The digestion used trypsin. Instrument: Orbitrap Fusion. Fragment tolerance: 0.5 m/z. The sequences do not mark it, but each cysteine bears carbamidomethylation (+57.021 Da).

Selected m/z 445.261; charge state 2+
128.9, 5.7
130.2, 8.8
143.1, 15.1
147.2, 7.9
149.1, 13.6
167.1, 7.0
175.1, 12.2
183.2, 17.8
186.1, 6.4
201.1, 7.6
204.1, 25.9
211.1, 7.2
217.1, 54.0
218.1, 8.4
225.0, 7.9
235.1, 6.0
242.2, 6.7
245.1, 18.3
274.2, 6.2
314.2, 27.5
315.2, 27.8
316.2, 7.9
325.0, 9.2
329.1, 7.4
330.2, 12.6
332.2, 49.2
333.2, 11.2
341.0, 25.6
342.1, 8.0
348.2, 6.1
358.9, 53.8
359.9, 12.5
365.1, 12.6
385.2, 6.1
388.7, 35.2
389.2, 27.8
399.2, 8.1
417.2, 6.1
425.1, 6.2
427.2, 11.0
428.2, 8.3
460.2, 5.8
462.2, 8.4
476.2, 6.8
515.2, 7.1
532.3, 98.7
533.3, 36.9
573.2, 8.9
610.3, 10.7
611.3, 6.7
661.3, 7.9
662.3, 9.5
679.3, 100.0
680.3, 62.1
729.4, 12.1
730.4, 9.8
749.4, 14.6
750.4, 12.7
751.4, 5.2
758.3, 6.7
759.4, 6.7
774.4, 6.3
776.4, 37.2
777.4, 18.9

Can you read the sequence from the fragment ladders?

The precursor ion (m/z 445.261, charge 2+) has a neutral mass of 888.507 Da.

y series | from C-terminus | start H2O + H+ (19.018):
y1 147.2: +128.2 = K/Q
y2 204.1: +56.9 = G
y3 332.2: +128.1 = K/Q
y5 532.3: +200.1 = a gap that may be A + E, or L/I + S, or T + V (this step gives no order)
y6 679.3: +147.0 = F
y7 776.4: +97.1 = P
Remainder from the last y ion to MH+: 113.1 = L/I

Combined: LPF{200.1}(K/Q)G(K/Q). These steps give only the mass of each gap. L = Leu or Ile.

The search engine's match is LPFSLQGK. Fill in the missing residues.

Gap 200.1 -> SL (200.116)
Total: 888.507 Da calculated, 888.507 Da from the precursor.

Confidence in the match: very high
Matched peaks: {"y1": 147.2, "a2": 183.2, "y2-H2O": 186.1, "y2": 204.1, "b2": 211.1, "y3-H2O": 314.2, "y3-NH3": 315.2, "a3": 330.2, "y3": 332.2, "y7^2": 388.7, "a4": 417.2, "b4-H2O": 427.2, "y5-NH3": 515.2, "y5": 532.3, "y5 isotope": 533.3, "y6-H2O": 661.3, "y6-NH3": 662.3, "y6": 679.3, "y7-H2O": 758.3, "y7-NH3": 759.4, "y7": 776.4, "y7 isotope": 777.4}